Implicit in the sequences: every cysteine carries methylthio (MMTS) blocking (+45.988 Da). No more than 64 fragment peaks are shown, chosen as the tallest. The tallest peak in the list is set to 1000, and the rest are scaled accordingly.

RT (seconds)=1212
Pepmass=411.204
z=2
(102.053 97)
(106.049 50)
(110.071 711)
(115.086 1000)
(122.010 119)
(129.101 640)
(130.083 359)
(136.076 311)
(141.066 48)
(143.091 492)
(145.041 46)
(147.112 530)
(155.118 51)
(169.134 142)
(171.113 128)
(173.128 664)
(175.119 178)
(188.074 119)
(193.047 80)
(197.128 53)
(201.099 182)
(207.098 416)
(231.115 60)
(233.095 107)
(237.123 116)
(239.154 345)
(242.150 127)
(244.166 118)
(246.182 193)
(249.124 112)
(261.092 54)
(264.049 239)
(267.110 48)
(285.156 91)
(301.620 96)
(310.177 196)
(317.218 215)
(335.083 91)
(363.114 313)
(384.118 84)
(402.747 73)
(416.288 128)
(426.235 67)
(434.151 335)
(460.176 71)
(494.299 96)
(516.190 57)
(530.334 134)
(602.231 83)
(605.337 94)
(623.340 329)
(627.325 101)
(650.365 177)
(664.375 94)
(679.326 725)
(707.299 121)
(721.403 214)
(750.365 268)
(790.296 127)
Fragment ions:
- y1 +K, 147.11
- y2 +V, 246.18
- y3 +A, 317.22
- y4 +V, 416.29
- y5 +N, 530.33
- y6 +C, 679.33
- y7 +A, 750.37
- y1-H2O, 129.10
- a2, 115.09
- int NVA, 285.16
- int ACN, 335.08
- int CNV, 363.11
- int ACNV, 434.15
Candidate: AACNVAVK (almost certain, 99%)
PTMs: only the fixed ones
Measured neutral mass: 820.393 Da
Specificity: one end was not made by the enzyme

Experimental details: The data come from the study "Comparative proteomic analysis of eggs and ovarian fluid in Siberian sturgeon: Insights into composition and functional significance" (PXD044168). Sampled organism(s): Acipenser baerii. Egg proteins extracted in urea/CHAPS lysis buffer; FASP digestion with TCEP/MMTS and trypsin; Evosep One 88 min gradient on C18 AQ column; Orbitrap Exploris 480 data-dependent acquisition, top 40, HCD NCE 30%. Protease for the digest: trypsin. MS instrument: Orbitrap Exploris 480.